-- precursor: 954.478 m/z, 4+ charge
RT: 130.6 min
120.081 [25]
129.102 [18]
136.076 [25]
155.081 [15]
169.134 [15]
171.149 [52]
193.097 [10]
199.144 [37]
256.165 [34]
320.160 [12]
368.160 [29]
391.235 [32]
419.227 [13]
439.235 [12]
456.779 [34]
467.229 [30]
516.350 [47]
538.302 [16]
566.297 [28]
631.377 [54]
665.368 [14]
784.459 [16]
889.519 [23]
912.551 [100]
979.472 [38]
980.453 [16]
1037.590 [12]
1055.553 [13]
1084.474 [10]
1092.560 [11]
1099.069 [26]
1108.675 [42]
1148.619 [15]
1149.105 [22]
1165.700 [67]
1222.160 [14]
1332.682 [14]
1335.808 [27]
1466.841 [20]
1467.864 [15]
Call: LGTIRPSSTVM(ox)NM(ox)NEIYTVLGQGEVLPTAFEASEK (low)
Neutral mass: 3813.883 Da
Marked peaks: y9 at 979.472, y10 at 1092.560, y1-H2O at 129.102, imm F at 120.081, imm Y at 136.076

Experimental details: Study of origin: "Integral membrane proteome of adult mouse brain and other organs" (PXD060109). Biological source: Mus musculus. The digestion used trypsin.